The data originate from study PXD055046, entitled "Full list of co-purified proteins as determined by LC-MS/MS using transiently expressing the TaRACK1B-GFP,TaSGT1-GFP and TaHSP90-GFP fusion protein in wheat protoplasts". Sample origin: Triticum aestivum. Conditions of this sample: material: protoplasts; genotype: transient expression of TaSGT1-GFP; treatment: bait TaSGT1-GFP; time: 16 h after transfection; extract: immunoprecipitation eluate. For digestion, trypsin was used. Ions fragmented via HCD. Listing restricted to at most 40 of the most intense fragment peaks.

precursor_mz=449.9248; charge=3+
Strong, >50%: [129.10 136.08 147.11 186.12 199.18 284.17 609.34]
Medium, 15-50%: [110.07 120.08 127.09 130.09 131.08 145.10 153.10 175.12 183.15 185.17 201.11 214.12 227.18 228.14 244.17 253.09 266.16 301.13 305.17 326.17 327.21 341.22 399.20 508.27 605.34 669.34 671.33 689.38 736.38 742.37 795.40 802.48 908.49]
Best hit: IINVIGEPIDHK
Posterior probability: 0.99
Theoretical neutral mass: 1346.7558 Da | Precursor mass error: -2.4 ppm | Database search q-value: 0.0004 | Stretches of unproven order: G6-E7, P8-I9
Peaks accounted for: y5+ = 609.34, a2+ = 199.18, y1+ = 147.11, y1-H2O+ = 129.10, y2+ = 284.17, y7+ = 795.40, b3+ = 341.22, imm(H) = 110.07, y1-NH3+ = 130.09, y8+ = 908.49, b2+ = 227.18, y3+ = 399.20, y2-H2O+ = 266.16, internal INV = 327.21, internal PID = 326.17, y5++ = 305.17